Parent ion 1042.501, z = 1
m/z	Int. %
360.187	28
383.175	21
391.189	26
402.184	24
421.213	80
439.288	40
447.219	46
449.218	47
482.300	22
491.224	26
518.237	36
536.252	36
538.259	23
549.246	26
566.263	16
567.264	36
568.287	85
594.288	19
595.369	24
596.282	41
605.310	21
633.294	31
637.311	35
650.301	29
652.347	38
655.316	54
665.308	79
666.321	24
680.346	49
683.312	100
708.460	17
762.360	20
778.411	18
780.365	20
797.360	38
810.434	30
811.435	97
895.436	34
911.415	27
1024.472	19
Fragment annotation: 360.187 [y3], 447.219 [y4], 594.288 [y5], 895.436 [y8], 449.218 [b4], 596.282 [b5], 683.312 [b6], 780.365 [b7], 911.415 [b8], 665.308 [b6-H2O], 762.360 [b7-H2O], 421.213 [a4], 568.287 [a5], 655.316 [a6], 1024.472 [precursor-H2O], 536.252 [int PGFFS], 633.294 [int PGFFSP], 666.321 [b6-H2O isotope]
First choice: FPGFFSPML (prob. 0.99)
PTMs: none
Elemental formula: C53H71N9O11S
Calculated monoisotopic mass: 1041.4994 Da
Backbone bonds with an ion: 6 of 8
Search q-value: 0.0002

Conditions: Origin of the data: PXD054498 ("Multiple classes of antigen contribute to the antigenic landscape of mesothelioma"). Organism: Homo sapiens. The sample: material: pleural effusion cells; clinical group: epithelioid malignant pleural mesothelioma; extract: HLA class I peptides (W6/32 immunoprecipitation). Digestion enzyme: none used. These spectra were measured on Bruker Daltonics timsTOF series.